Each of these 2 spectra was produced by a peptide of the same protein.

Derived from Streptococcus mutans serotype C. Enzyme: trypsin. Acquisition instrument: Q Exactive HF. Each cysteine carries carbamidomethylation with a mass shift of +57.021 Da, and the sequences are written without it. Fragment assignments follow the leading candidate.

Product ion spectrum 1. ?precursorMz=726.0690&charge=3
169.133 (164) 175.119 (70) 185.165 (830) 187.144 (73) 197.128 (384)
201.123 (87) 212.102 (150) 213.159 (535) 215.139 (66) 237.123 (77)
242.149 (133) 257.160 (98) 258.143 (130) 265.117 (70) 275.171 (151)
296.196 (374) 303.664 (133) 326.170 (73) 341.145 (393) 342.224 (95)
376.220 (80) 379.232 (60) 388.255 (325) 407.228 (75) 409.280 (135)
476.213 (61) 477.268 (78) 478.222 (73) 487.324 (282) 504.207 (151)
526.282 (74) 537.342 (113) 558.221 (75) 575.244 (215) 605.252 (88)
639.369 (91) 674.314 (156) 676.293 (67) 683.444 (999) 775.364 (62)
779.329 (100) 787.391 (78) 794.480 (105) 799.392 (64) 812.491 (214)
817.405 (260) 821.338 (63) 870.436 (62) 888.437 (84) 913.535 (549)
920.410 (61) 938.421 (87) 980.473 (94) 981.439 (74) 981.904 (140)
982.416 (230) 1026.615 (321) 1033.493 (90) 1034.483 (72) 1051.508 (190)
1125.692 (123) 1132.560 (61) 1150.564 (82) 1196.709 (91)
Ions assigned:
ion	m/z
int. PV-CO	169.133
a2	185.165
int. LT-CO	187.144
int. PV	197.128
int. PN	212.102
b2	213.159
int. LT	215.139
int. YT-CO	237.123
int. LQ	242.149
y2-H2O	257.160
y2-NH3	258.143
int. YT	265.117
y2	275.171
int. PVV	296.196
int. EPV	326.170
int. PNE	341.145
y6 2+	342.224
b3	376.220
y3	388.255
int. PVVL	409.280
int. YTPN	476.213
b4	477.268
y4	487.324
int. PNEY	504.207
int. PVVLQ	537.342
int. PNEYA	575.244
int. PNEYAV	674.314
y6	683.444
y7-H2O	794.480
b7-H2O	799.392
y7	812.491
b7	817.405
y8	913.535
b8	980.473
y9	1026.615
b9-H2O	1033.493
b9-NH3	1034.483
b9	1051.508
y10	1125.692
b10-H2O	1132.560
b10	1150.564
y11	1196.709
First choice: IVYTPNEYAVLTEPVVLQK (99%)

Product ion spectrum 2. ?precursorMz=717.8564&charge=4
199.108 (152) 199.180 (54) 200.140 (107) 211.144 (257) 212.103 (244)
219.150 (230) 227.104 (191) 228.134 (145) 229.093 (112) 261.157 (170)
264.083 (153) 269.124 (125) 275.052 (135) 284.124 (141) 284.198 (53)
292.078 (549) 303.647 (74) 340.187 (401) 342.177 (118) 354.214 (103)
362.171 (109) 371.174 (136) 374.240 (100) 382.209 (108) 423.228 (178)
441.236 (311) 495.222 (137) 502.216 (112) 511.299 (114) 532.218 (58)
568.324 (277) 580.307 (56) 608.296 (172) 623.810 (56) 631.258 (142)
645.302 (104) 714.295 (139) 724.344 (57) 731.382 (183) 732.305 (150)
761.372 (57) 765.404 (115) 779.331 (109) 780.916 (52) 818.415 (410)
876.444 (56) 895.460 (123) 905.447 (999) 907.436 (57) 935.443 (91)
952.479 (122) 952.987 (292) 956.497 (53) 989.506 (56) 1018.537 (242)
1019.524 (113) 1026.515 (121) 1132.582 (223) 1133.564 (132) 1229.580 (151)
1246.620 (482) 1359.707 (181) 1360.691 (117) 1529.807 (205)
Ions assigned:
ion	m/z
int. TP	199.108
int. NI-CO	200.140
int. PI	211.144
int. PN	212.103
int. PE	227.104
int. NI	228.134
int. NN	229.093
y2	261.157
a2	264.083
int. GPN	269.124
int. PEG	284.124
int. IGL	284.198
b2	292.078
y9 3+	340.187
int. INN	342.177
int. CPI	371.174
y3	374.240
int. GPNI	382.209
int. PIET	441.236
int. PEGPN	495.222
b4	502.216
y4	511.299
y5	568.324
y11 2+	623.810
b5	631.258
b6-H2O	714.295
y6	731.382
b6	732.305
y14 2+	765.404
y7	818.415
y8	905.447
y9	1018.537
y10	1132.582
y11-NH3	1229.580
y11	1246.620
y12	1359.707
y14	1529.807
First choice: MCPIETPEGPNIGLINNLSSYGHLNK (99%)

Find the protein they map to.
DNA-directed RNA polymerase subunit beta (rpoB, Q8DS46).

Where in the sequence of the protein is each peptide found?
IVYTPNEYAVLTEPVVLQK (334-352), MCPIETPEGPNIGLINNLSSYGHLNK (518-543).

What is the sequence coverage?
45 of 1187 amino acid residues (4%).